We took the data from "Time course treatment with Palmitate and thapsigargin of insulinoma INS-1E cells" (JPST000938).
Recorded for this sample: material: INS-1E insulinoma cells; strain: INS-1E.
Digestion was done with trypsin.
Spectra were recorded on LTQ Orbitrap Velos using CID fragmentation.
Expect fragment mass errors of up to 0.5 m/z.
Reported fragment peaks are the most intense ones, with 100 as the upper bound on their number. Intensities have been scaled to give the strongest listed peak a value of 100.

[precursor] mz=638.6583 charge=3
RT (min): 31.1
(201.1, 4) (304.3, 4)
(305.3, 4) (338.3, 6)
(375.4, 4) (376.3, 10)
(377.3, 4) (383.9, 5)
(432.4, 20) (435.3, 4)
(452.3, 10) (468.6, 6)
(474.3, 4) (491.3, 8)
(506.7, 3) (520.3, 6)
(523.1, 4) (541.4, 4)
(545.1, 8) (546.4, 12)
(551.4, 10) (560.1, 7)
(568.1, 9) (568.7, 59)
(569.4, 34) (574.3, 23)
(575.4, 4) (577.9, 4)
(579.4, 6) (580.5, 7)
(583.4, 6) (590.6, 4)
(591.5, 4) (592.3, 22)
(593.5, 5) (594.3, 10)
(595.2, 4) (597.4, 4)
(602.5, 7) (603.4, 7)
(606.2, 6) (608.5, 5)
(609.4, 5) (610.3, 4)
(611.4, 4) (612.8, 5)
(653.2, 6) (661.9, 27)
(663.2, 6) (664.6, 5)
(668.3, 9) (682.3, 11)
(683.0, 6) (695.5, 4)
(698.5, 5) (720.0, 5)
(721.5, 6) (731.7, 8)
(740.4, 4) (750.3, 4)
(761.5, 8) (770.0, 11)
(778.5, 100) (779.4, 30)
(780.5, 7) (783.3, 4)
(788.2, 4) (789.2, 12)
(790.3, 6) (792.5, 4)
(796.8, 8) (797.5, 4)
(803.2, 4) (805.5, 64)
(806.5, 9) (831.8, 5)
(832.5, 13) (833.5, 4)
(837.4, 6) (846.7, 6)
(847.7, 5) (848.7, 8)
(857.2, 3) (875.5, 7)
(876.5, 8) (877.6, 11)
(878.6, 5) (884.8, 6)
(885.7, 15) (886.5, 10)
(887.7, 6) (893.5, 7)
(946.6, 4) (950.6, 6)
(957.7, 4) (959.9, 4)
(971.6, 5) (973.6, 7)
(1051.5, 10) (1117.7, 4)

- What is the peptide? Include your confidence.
  * [+304.2054]-ATDRDTGDGGLVNYR (confident, 99%)

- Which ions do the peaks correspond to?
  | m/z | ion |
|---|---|
| 778.5 | y7 |
| 568.7 | b8++ |
| 779.4 | y7 iso1 |
| 661.9 | y12++ |
| 574.3 | b3-H2O |
| 592.3 | b3 |
| 432.4 | b5++ |
| 789.2 | b13++ |
| 682.3 | b11++ |
| 770.0 | y14++ |
| 376.3 | b1 |
| 452.3 | y3 |
| 1051.5 | y10 |
| 551.4 | y4 |
| 731.7 | b12++ |
| 893.5 | y8 |
| 950.6 | y9 |
| 338.3 | y2 |
| 593.5 | b3 iso1 |
| 575.4 | b3-H2O iso1 |
| 377.3 | b1 iso1 |

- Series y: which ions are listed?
  y2, y3, y4, y7, y8, y9, y10, y12 and y14.

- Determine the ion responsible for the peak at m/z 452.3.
  The ion at m/z 452.3 is y3, corresponding to the last 3 residues (NYR), charge 1+.

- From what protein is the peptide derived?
  Cadherin-23 (Cdh23, P58365, Rattus norvegicus), residues 1231 to 1245; the same sequence is also encoded elsewhere (other genes: 1).